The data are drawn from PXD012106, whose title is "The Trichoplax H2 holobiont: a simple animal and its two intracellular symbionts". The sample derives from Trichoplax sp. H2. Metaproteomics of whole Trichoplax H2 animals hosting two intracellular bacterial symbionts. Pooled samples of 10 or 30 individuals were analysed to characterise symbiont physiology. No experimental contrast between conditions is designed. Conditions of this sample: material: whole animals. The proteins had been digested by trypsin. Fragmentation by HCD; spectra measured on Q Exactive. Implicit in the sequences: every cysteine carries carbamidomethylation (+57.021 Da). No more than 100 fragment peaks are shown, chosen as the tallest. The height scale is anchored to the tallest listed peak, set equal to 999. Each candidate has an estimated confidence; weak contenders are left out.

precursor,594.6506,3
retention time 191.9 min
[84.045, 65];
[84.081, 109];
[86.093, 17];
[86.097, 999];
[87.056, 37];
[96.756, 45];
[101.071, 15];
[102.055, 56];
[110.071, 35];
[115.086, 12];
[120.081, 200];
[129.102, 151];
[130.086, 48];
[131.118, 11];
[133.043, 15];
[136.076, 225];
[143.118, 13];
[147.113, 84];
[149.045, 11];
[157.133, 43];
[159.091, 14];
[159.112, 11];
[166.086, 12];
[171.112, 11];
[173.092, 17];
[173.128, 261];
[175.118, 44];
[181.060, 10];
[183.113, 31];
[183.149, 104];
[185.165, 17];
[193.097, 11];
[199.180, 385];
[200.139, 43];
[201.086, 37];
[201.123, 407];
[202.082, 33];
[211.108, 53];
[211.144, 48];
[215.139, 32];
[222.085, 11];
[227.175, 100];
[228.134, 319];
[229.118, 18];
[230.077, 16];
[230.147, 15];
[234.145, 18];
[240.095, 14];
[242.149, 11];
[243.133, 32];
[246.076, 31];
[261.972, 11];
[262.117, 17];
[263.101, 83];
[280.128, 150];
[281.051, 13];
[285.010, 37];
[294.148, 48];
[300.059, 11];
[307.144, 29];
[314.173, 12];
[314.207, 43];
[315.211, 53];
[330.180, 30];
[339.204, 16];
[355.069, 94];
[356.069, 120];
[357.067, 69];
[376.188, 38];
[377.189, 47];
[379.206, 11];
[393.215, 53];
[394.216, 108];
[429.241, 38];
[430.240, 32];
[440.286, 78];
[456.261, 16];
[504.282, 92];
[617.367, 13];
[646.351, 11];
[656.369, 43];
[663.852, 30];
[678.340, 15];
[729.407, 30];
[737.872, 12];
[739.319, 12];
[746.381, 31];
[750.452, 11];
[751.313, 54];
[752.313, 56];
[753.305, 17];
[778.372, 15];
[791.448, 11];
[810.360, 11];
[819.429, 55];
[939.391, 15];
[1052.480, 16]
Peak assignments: y1+ +K (147.11), y2+ +M[Oxidation] (294.15), y4+ +PL (504.28), y5+ +I (617.37), y11++ (678.34), y13++ +EA (778.37), b2+ +LI (227.18), y1-H2O+ (129.10), y1-NH3+ (130.09), y2-CH4SO+ (230.15), y4-CH4SO+ (440.29), y13-CH4SO++ (746.38), a2+ (199.18), int. QIP (339.20), int. HQI (379.21), imm E-H2O (84.05), imm K-NH3 (84.08), imm L/I (86.10), imm Q (101.07), imm E (102.06), imm H (110.07), imm C(cam) (133.04)
Sequence: LIEALCAEHQIPLM[Oxidation]K - 90%
Modifications: oxidation on M14
Molecular formula: C78H132N20O23S2
Calculated mass: 1780.9216 Da
Explained intensity: 39%
Backbone bonds with an ion: 6 of 14
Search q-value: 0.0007
Source protein: 40S ribosomal protein S12 (TRIADDRAFT_36212, B3S0X8)
Protein positions: 75-89
Order not shown by the fragments: E3-A4, L5-Q10, P12-L13